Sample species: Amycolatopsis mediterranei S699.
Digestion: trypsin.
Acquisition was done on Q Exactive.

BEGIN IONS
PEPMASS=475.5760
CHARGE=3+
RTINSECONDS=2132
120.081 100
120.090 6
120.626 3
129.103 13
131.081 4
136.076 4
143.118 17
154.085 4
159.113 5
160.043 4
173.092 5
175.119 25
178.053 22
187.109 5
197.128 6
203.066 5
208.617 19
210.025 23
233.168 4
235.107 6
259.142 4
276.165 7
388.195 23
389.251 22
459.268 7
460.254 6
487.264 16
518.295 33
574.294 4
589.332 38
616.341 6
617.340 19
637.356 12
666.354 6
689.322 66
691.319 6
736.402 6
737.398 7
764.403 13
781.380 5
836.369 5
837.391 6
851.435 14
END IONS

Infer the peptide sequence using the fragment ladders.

Precursor neutral mass is 1423.706 Da (m/z 475.5760, charge state 3+).

y ions read from the C-terminal end; the starting point is water plus a proton (19.018):
y1 175.119: +156.101 = R
y2 276.165: +101.046 = T
y3 389.251: +113.086 = L/I
y4 518.295: +129.044 = E
y5 589.332: +71.037 = A
y6 736.402: +147.070 = F
y7 851.435: +115.033 = D
Final y -> MH+: 573.28 = a gap, not read here

b series, N-terminal residue first, counted from a proton (1.007):
b? 388.195: +387.188 = a gap, not read here
b? 487.264: +99.069 = V
b? 574.294: +87.030 = S
b? 689.322: +115.028 = D

These singly charged ions give only part of the sequence: <gap 387.188>VSDFAELTR. L = Leu or Ile.

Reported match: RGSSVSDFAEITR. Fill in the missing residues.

387.188 = RGSS (calculated 387.187)
Calculated mass 1423.706 Da; observed 1423.706 Da.

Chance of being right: 99%
What each peak is:
imm. F: 120.081
b7: 689.322
y5: 589.332
y4: 518.295
y1: 175.119
b4: 388.195
y3: 389.251
b5: 487.264
y7: 851.435
a5: 459.268
y2: 276.165
y6: 736.402
internal-SV-CO: 159.113
internal-SD: 203.066
internal-SV: 187.109
y2-NH3: 259.142
b6: 574.294